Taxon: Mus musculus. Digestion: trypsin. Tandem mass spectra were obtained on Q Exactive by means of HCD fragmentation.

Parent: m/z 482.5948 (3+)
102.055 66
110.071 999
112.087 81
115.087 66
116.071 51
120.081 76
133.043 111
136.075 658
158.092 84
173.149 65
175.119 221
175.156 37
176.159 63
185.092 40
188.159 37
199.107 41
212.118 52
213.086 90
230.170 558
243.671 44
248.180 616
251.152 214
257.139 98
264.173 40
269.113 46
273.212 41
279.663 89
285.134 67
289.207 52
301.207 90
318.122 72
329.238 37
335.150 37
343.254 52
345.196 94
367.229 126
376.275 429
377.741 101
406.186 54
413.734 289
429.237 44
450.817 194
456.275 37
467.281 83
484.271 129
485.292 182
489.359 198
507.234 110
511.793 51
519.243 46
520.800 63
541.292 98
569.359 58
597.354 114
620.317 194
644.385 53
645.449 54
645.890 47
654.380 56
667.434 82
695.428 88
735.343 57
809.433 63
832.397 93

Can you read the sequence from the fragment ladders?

The precursor m/z of 482.5948 at charge 3+ translates to a neutral mass of 1444.763 Da.

y series read C-terminus first; origin at water plus a proton (19.018):
y1 175.119: +156.101 = R
y2 335.150: +160.031 = C(+57.02)
y3 406.186: +71.036 = A
y4 507.234: +101.048 = T
y5 620.317: +113.083 = L/I
y6 735.343: +115.026 = D
y7 832.397: +97.054 = P
From: last y ion; to: whole peptide (MH+); difference: 613.37 = a stretch that the mass alone does not identify

Together the steps give <gap 613.37>PDLTAC[Carbamidomethyl]R, with each open stretch written as its mass. Leu and Ile weigh the same, so both are written L.

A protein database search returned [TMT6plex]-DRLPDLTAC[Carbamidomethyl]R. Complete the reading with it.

The gap of 613.37 is [TMT6plex]-DRL, calculated 613.375.
Its calculated mass is 1444.766 Da, and the precursor gives 1444.763.

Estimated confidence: confident
Fragment annotation: y1 at 175.119 | y2 at 335.150 | y3 at 406.186 | y4 at 507.234 | y5 at 620.317 | y6 at 735.343 | y7 at 832.397 | b1 at 345.196 | b2^2+ at 251.152 | b5^2+ at 413.734 | b7^2+ at 520.800 | y1-NH3 at 158.092 | y2-NH3 at 318.122 | b2-NH3 at 484.271 | b3-NH3 at 597.354 | b5-NH3 at 809.433 | b7-H2O^2+ at 511.793 | imm. R-NH3 at 112.087 | imm. C(cam) at 133.043 | tag ion at 230.170